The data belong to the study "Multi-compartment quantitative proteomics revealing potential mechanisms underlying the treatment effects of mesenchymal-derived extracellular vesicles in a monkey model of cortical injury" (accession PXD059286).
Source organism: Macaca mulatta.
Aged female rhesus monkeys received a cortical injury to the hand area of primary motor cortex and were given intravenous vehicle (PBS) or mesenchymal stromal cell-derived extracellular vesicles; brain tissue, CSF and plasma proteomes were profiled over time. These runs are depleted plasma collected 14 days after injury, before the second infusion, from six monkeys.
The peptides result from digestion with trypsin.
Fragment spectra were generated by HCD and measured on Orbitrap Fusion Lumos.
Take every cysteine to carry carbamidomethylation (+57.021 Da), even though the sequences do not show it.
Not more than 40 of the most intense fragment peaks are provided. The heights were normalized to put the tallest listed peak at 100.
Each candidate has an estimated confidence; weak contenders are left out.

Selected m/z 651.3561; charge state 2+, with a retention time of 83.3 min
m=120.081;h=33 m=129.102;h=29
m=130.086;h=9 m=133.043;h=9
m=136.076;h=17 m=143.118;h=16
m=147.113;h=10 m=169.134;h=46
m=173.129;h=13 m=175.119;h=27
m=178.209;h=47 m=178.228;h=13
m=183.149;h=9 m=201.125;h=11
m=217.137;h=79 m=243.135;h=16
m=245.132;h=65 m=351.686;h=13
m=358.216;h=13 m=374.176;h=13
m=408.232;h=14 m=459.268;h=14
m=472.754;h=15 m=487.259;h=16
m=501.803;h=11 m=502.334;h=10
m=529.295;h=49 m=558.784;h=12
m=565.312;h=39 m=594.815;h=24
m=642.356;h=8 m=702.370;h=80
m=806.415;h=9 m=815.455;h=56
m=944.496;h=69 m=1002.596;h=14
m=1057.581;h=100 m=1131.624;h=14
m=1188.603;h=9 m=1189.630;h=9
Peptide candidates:
1) LMLELHNLYR, probability 99%
Modified residues: none
Calculated monoisotopic mass: 1300.6962 Da
Matched intensity: 69%
Cleavages seen: 7 of 9
Stretches of unproven order: N7-Y9
Marked peaks: 136.076 immonium Y, 175.119 y1, 217.137 a2, 243.135 internal LE, 245.132 b2, 351.686 y5(2+), 358.216 b3, 374.176 internal MLE, 408.232 y6(2+), 459.268 a4, 472.754 y7(2+), 487.259 b4, 529.295 y8(2+), 565.312 y4, 594.815 y9(2+), 642.356 p-18(2+), 702.370 y5, 815.455 y6, 944.496 y7, 1057.581 y8